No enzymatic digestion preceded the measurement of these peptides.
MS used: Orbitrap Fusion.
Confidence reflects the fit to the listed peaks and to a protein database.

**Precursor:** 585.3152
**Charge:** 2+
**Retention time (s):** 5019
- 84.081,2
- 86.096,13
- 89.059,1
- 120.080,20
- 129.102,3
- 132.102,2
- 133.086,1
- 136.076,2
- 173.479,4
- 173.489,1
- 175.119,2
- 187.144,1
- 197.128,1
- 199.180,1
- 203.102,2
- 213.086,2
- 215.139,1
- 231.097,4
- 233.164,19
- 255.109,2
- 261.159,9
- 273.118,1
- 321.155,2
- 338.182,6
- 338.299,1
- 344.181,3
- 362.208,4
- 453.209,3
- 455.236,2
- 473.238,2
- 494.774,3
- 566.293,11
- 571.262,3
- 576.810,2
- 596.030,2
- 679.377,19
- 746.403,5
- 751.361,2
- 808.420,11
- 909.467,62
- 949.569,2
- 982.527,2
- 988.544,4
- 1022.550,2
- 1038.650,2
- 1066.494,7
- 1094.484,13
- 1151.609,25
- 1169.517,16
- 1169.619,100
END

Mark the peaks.
338.182 y2 +RY | 453.209 y3 +D | 566.293 y4 +I | 679.377 y5 +L | 808.420 y6 +E | 909.467 y7 +T | 455.236 y7++ | 1022.550 y8 +L | 261.159 b2 +FL | 362.208 b3 +T | 988.544 b8 | 494.774 b8++ | 321.155 y2-NH3 | 473.238 b4-H2O | 233.164 a2 | 1169.619 precursor | 187.144 int(LT-CO) | 197.128 int(LT-H2O) | 203.102 int(TE-CO) | 213.086 int(TE-H2O) | 215.139 int(LT) | 231.097 int(TE) | 344.181 int(LTE) | 86.096 immonium L/I | 120.080 immonium F | 136.076 immonium Y

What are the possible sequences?
1) FLTELIDRY | 0.99

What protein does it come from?
Serine/threonine-protein kinase 25 (STK25, O00506), residues 279 to 287.